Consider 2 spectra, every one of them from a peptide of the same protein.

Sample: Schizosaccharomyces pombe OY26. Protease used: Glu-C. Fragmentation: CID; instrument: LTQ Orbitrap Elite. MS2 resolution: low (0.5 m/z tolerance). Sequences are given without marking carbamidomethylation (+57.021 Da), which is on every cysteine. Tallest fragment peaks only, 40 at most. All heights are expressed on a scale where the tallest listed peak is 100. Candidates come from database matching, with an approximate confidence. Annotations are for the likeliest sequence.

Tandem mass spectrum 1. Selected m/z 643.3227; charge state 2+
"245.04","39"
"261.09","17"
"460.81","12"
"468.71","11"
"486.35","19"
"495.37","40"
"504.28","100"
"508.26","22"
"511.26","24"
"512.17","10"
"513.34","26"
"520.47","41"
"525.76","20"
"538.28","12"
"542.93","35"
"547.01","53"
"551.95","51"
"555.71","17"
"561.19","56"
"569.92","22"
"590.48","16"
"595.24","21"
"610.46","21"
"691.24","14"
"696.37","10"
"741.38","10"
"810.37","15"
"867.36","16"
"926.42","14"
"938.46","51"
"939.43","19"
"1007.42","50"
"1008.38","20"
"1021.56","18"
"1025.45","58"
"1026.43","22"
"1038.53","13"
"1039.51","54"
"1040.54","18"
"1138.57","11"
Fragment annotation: 261.09 [y2 +LE] | 590.48 [y7] | 691.24 [y8 +T] | 508.26 [b5] | 595.24 [b6 +S] | 696.37 [b7 +T] | 810.37 [b9 +GG] | 867.36 [b10 +G] | 938.46 [b11 +A] | 1025.45 [b12 +S] | 513.34 [b12^2+] | 1138.57 [b13 +L] | 569.92 [b13^2+] | 1007.42 [b12-18] | 939.43 [b11 isotope] | 1008.38 [b12-18 isotope] | 1026.43 [b12 isotope]
Call: ALSHVSTGGGASLE
Confidence: near certain
Also possible: none found

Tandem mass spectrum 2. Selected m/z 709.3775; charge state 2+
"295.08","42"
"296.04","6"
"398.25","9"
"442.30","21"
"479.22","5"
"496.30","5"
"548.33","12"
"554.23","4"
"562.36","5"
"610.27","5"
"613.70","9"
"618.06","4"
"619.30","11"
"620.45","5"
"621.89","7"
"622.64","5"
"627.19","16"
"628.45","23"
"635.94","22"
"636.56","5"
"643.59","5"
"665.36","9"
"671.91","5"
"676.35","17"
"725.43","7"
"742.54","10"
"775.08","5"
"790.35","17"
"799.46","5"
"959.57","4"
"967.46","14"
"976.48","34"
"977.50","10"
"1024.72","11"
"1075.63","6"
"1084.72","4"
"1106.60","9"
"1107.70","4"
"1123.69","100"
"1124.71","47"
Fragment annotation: 295.08 [y2 +FE] | 619.30 [y6] | 676.35 [y7 +G] | 790.35 [y8 +N] | 976.48 [y9 +W] | 1075.63 [y10 +V] | 442.30 [b4] | 628.45 [b5 +W] | 742.54 [b6 +N] | 799.46 [b7 +G] | 967.46 [b9 +PA] | 1024.72 [b10 +G] | 1123.69 [b11 +V] | 562.36 [b11^2+] | 635.94 [b12^2+ +F] | 959.57 [y9-17] | 610.27 [b5-18] | 725.43 [b6-17] | 1106.60 [b11-17] | 620.45 [y6 isotope] | 977.50 [y9 isotope] | 1107.70 [b11-17 isotope] | 1124.71 [b11 isotope]
Call: KTIVWNGPAGVFE
Confidence: near certain
Also possible: none found

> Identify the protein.
Phosphoglycerate kinase (pgk1, O60101).

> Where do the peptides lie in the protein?
KTIVWNGPAGVFE (329-341), ALSHVSTGGGASLE (385-398).

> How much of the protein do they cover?
7% (27 of 414 residues).